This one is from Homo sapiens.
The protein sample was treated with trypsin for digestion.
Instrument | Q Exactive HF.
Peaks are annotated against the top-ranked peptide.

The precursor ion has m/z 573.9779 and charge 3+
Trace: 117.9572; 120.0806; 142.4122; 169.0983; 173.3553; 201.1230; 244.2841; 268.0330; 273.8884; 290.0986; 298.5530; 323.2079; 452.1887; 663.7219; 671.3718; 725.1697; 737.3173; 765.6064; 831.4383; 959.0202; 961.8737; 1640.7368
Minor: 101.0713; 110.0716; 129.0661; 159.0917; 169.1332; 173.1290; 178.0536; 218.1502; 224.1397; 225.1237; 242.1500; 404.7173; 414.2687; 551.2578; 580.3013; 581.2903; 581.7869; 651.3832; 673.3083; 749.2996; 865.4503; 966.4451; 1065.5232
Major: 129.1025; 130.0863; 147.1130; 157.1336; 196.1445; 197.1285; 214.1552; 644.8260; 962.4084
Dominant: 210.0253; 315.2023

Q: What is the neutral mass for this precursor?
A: Using (m/z − 1.00728) × 3, the mass is 1718.912 Da.

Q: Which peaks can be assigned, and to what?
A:
| m/z | ion |
|---|---|
| 315.2023 | y3 |
| 197.1285 | internal-VP |
| 147.1130 | y1 |
| 130.0863 | y1-NH3 |
| 214.1552 | a2 |
| 129.1025 | y1-H2O |
| 644.8260 | b11-H2O++ |
| 101.0713 | a1 |
| 110.0716 | imm H |
| 224.1397 | b2-H2O |
| 218.1502 | y2 |
| 581.7869 | y10-NH3++ |
| 242.1500 | b2 |
| 404.7173 | y7++ |
| 865.4503 | y8 |
| 651.3832 | b6-H2O |
| 159.0917 | imm W |
| 581.2903 | y10-H2O++ |
| 580.3013 | b10-H2O++ |
| 414.2687 | y4 |
| 225.1237 | b2-NH3 |
| 169.1332 | internal-VP-CO |
| 452.1887 | internal-GHQE |
| 671.3718 | y6 |
| 323.2079 | b3-H2O |
| 201.1230 | y2-NH3 |
| 169.0983 | internal-PA |

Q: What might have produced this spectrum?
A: {"QLVSLQWGHQEVPAK": 0.99}

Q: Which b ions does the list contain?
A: b2.

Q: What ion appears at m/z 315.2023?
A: m/z 315.2023, ion y3, the last 3 residues (PAK), charge 1+.

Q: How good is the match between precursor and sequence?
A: The m/z should be 573.9774 in theory, so the error is +0.9 ppm.

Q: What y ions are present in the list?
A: y1, y2, y3, y4, y6, y7 and y8.